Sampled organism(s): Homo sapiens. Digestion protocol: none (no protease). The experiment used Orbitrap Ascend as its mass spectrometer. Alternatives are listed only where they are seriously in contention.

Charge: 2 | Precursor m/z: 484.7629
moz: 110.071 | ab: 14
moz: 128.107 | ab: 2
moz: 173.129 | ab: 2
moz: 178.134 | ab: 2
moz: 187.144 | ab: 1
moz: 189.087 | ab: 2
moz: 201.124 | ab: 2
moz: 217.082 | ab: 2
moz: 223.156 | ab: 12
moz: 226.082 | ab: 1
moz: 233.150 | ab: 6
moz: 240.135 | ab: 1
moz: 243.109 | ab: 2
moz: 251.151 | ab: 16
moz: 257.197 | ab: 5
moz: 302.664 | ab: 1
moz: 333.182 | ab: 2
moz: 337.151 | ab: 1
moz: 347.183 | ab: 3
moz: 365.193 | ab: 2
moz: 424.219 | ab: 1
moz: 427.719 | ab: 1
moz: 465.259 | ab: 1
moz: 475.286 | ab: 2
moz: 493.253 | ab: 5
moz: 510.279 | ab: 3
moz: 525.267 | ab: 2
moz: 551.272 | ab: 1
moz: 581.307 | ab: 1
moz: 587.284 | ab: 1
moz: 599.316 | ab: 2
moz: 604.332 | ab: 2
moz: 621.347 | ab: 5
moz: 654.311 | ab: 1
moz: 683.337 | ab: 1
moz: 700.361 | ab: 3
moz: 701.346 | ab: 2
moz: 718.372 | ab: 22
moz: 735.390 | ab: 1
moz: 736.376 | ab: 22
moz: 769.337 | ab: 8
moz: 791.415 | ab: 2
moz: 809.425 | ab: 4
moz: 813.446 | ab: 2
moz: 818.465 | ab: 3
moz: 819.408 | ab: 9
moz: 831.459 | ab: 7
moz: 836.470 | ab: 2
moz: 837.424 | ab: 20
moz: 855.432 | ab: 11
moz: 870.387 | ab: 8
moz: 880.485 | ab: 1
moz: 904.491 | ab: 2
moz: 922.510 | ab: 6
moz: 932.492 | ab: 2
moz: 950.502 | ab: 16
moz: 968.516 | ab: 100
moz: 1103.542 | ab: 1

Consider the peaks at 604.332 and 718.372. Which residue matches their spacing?
The peaks are 114.040 apart, matching asparagine (N) with residue mass 114.043.

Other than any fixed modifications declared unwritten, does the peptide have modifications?
Negative.

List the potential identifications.
1. HLNQKDTL 0.99

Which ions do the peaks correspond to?
ion	m/z
y2	233.150
y5	604.332
y6	718.372
y7	831.459
b2	251.151
b3	365.193
b4	493.253
b5	621.347
b6	736.376
b7	837.424
y6-H2O	700.361
y6-NH3	701.346
y7-H2O	813.446
b3-H2O	347.183
b7-H2O	819.408
a2	223.156
a4	465.259
a7	809.425
precursor	968.516
int. DT-CO	189.087
int. DT	217.082
int. NQ	243.109
imm H	110.071

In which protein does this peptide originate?
HLA class II histocompatibility antigen, DM beta chain (HLA-DMB, P28068), residues 79 to 86.

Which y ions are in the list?
y2, y5, y6 and y7.

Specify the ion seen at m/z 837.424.
For m/z 837.424, the assignment is b7: the first 7 residues (HLNQKDT), charge 1+.

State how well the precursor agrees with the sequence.
Referenced to the computed m/z of 484.7616, the error is +2.6 ppm.